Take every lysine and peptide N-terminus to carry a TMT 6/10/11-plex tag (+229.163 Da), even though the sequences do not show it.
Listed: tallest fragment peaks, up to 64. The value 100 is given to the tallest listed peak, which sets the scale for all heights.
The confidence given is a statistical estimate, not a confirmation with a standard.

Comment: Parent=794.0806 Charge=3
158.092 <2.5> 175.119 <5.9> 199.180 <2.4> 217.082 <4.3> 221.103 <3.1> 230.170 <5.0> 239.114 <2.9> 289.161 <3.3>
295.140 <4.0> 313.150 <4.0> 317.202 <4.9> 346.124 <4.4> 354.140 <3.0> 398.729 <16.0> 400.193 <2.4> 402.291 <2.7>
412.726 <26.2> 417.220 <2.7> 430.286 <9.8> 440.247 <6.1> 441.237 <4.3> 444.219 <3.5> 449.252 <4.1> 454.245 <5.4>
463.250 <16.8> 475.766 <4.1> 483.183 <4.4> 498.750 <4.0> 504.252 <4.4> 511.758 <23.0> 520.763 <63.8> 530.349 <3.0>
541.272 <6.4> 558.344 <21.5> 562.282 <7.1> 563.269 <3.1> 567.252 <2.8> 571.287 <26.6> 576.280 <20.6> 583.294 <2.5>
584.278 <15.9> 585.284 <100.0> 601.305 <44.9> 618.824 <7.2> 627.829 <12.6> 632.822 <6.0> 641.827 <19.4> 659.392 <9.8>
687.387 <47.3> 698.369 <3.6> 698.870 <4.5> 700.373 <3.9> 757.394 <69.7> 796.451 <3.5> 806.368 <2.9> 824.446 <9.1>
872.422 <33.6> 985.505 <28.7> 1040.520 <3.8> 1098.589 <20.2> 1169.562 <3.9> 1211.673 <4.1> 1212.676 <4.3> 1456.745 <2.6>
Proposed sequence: SIQEHTDEILIDGVPSQGGR
Confidence in the match: 0.99
Formula: C98[13C]4H167N28[15N]O36
Monoisotopic mass: 2379.2233 Da
Precursor error: -1.4 ppm
Bonds covered: 18 of 19
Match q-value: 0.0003
Observed mass: 2379.220 Da
Peak identities:
* 158.092 = y1-NH3
* 175.119 = y1
* 217.082 = int TD
* 221.103 = int HT-H2O
* 230.170 = cleaved tag
* 239.114 = int HT
* 289.161 = y3
* 295.140 = int PSQ-H2O
* 313.150 = int PSQ
* 317.202 = b1
* 346.124 = int TDE
* 354.140 = int HTD
* 400.193 = y4-NH3
* 402.291 = a2
* 412.726 = b5++
* 417.220 = y4
* 430.286 = b2
* 454.245 = b6-H2O++
* 463.250 = b6++
* 483.183 = int EHTD
* 504.252 = y5
* 511.758 = b7-H2O++
* 520.763 = b7++
* 530.349 = a3
* 558.344 = b3
* 576.280 = b8-H2O++
* 583.294 = y6-H2O
* 584.278 = y6-NH3
* 585.284 = b8++
* 601.305 = y6
* 632.822 = b9-H2O++
* 641.827 = b9++
* 659.392 = a4
* 687.387 = b4
* 698.369 = b10++
* 698.870 = b10++ 13C
* 700.373 = y7
* 757.394 = y8
* 796.451 = a5
* 824.446 = b5
* 872.422 = y9
* 985.505 = y10
* 1040.520 = b7
* 1098.589 = y11
* 1169.562 = b8
* 1211.673 = y12
* 1212.676 = y12 13C

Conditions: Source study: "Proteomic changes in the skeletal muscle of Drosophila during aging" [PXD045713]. Taxonomy: Drosophila melanogaster. Conditions of this sample: run type: fraction series; strain: w1118; material: thorax (skeletal muscle), male; mixed conditions: age 1 week and 8 weeks; fraction: 3. The protease here was trypsin. The spectra come from Orbitrap Fusion, and fragmentation was by HCD.